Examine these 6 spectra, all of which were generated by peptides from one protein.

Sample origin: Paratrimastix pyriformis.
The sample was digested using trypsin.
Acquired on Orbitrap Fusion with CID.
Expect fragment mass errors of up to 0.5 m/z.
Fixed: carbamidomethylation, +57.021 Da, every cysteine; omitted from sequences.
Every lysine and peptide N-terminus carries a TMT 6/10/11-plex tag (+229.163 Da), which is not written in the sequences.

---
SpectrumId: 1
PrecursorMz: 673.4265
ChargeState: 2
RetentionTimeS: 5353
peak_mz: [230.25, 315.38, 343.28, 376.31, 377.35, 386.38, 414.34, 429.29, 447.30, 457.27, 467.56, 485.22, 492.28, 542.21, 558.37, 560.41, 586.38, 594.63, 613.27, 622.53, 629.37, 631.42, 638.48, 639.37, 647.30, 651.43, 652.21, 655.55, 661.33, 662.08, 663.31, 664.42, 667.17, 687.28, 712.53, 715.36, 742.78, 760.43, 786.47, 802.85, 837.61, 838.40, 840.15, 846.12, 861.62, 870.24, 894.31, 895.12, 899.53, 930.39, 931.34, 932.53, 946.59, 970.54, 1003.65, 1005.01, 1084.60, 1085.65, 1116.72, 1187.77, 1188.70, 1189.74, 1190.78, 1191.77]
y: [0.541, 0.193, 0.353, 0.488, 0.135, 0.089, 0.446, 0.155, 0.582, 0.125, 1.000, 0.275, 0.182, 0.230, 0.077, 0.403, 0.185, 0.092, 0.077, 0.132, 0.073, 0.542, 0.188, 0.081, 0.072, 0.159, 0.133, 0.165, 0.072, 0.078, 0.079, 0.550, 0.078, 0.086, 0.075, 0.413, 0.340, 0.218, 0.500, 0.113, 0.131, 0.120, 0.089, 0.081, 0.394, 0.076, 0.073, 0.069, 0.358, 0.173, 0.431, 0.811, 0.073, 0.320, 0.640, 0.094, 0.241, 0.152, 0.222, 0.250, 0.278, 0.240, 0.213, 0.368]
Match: LAATEALAK
Confidence in the match: confident
Fragment ions:
- 376.31: y1
- 447.30: y2
- 560.41: y3
- 631.42: y4
- 760.43: y5
- 861.62: y6
- 932.53: y7
- 1003.65: y8
- 343.28: b1
- 414.34: b2
- 485.22: b3
- 586.38: b4
- 715.36: b5
- 786.47: b6
- 899.53: b7
- 970.54: b8
- 429.29: y2-H2O
- 315.38: a1
- 386.38: a2
- 457.27: a3
- 558.37: a4
- 664.42: precursor-H2O 2+
- 377.35: y1 13C

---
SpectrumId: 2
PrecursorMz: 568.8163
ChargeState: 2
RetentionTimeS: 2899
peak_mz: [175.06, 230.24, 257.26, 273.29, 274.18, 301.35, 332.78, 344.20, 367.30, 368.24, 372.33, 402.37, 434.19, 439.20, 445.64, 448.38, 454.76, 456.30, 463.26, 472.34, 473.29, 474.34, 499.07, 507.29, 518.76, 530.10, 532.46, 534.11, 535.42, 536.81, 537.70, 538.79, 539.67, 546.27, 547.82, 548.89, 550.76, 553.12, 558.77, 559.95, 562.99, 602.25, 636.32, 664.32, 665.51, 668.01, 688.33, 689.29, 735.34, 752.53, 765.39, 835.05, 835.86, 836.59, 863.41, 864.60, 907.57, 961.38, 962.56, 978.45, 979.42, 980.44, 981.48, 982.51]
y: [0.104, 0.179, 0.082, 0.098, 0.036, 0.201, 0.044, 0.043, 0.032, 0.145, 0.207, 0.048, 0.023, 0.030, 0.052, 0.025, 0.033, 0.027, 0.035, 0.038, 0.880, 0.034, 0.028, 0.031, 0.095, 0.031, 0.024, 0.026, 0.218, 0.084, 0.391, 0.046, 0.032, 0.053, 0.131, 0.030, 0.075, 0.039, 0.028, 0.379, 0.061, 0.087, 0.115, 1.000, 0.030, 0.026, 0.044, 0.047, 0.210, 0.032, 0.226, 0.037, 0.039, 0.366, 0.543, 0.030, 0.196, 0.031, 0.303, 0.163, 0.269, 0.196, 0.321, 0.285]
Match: AAYEAQVR
Confidence in the match: confident
Fragment ions:
- 175.06: y1
- 402.37: y3
- 473.29: y4
- 602.25: y5
- 765.39: y6
- 836.59: y7
- 301.35: b1
- 372.33: b2
- 535.42: b3
- 664.32: b4
- 735.34: b5
- 863.41: b6
- 962.56: b7
- 257.26: y2-NH3
- 456.30: y4-NH3
- 273.29: a1
- 344.20: a2
- 507.29: a3
- 636.32: a4
- 559.95: precursor-H2O 2+
- 474.34: y4 13C
- 665.51: b4 13C
- 864.60: b6 13C

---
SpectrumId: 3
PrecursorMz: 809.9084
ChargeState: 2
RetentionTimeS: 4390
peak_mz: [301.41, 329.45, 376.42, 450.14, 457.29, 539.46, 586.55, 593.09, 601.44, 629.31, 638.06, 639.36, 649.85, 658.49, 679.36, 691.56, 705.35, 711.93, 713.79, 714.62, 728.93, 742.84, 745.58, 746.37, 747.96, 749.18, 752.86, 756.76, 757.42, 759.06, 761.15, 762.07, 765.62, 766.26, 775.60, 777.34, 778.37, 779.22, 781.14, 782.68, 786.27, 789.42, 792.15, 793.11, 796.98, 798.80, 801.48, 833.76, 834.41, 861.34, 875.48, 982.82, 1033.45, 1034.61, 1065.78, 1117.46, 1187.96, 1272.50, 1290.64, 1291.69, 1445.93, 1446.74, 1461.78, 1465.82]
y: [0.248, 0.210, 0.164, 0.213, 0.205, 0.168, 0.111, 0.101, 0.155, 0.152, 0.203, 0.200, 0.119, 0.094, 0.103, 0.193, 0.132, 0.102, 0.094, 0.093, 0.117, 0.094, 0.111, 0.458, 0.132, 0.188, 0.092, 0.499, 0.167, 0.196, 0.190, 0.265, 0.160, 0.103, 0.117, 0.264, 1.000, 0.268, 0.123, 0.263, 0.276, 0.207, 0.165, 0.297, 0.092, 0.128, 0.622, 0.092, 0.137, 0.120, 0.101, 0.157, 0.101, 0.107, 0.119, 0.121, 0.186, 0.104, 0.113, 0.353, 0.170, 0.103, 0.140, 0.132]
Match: VQEAEQMAAQER
Confidence in the match: confident
Fragment ions:
- 705.35: y6
- 1033.45: y9
- 1290.64: y11
- 329.45: b1
- 457.29: b2
- 586.55: b3
- 786.27: b5
- 639.36: b4-H2O
- 301.41: a1

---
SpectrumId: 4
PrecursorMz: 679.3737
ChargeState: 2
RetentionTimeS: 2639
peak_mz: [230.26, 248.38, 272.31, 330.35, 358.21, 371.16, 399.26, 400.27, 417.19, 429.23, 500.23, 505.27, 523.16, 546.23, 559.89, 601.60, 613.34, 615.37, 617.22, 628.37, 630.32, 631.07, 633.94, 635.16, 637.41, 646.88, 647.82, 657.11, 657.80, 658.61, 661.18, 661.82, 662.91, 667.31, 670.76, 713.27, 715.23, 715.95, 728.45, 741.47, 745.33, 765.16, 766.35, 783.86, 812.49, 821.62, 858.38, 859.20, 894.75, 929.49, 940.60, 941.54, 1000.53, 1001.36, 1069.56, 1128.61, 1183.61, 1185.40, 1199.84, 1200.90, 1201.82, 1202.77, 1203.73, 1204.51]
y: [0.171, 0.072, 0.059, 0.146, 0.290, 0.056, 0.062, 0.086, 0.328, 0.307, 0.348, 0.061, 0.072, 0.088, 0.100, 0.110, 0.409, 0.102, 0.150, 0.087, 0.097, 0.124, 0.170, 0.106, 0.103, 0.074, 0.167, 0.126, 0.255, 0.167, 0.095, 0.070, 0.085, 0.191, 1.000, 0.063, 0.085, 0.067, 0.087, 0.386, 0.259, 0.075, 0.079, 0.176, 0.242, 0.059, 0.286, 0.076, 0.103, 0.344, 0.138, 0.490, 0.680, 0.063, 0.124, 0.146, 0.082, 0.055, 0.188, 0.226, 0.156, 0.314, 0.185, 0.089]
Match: QAALQAEQNR
Confidence in the match: confident
Fragment ions:
- 417.19: y3
- 546.23: y4
- 617.22: y5
- 745.33: y6
- 858.38: y7
- 929.49: y8
- 1000.53: y9
- 358.21: b1
- 429.23: b2
- 500.23: b3
- 613.34: b4
- 741.47: b5
- 812.49: b6
- 941.54: b7
- 1069.56: b8
- 1183.61: b9
- 399.26: y3-H2O
- 330.35: a1
- 670.76: precursor-H2O 2+
- 859.20: y7 13C
- 1001.36: y9 13C

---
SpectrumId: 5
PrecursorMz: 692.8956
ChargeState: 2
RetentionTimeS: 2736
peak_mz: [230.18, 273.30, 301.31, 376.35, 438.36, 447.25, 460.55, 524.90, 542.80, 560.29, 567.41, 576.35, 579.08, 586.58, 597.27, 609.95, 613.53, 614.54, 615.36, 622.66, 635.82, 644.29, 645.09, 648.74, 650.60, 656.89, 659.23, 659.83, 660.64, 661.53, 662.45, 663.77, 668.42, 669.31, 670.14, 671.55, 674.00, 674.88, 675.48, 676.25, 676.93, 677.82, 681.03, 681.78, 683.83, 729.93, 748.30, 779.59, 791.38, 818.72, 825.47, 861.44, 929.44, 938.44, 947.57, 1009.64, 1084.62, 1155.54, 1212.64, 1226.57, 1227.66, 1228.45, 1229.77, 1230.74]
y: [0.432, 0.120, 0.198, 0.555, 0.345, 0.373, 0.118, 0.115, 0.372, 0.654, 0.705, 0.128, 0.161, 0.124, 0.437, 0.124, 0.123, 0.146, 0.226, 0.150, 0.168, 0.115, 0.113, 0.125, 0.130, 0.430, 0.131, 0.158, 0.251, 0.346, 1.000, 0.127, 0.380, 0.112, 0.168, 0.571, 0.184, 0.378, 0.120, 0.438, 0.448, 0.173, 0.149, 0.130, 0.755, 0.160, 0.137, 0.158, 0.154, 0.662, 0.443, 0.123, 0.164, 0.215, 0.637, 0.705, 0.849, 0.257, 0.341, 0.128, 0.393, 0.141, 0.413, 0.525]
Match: AHEEELAK
Confidence in the match: confident
Fragment ions:
- 376.35: y1
- 447.25: y2
- 818.72: y5
- 947.57: y6
- 1084.62: y7
- 542.80: y7 2+
- 301.31: b1
- 438.36: b2
- 567.41: b3
- 825.47: b5
- 938.44: b6
- 1009.64: b7
- 273.30: a1
- 683.83: precursor-H2O 2+

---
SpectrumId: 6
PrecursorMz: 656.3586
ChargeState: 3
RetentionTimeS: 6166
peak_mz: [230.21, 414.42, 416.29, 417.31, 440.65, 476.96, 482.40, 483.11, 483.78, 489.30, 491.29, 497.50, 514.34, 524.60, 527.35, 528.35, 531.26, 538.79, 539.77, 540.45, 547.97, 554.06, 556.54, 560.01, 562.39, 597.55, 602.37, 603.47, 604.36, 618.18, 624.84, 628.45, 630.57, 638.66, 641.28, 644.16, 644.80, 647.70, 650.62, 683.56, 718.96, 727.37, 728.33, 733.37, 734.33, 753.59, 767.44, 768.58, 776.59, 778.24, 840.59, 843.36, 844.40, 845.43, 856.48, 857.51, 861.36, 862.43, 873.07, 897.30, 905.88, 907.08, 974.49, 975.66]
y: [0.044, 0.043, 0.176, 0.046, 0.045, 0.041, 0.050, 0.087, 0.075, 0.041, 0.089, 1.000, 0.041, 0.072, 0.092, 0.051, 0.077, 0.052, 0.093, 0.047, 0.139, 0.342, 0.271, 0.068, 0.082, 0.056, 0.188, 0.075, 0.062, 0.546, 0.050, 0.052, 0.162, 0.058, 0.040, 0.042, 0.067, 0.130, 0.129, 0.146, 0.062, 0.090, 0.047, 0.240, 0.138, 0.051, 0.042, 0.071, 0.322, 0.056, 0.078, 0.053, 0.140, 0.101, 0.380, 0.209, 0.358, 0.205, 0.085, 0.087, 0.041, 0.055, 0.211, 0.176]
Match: ALLEAEHLQMADQLR
Confidence in the match: confident
Fragment ions:
- 416.29: y3
- 531.26: y4
- 602.37: y5
- 733.37: y6
- 861.36: y7
- 974.49: y8
- 527.35: b3
- 727.37: b5
- 856.48: b6
- 497.50: b7 2+
- 554.06: b8 2+
- 618.18: b9 2+
- 683.56: b10 2+
- 718.96: b11 2+
- 776.59: b12 2+
- 840.59: b13 2+
- 897.30: b14 2+
- 843.36: y7-H2O
- 844.40: y7-NH3
- 628.45: a4
- 556.54: y9 2+ or y14 3+
- 650.62: precursor-H2O 3+
- 417.31: y3 13C
- 603.47: y5 13C
- 728.33: b5 13C
- 734.33: y6 13C
- 857.51: b6 13C
- 862.43: y7 13C

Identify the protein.
Uncharacterized protein (PAPYR_629, A0ABQ8UZ27).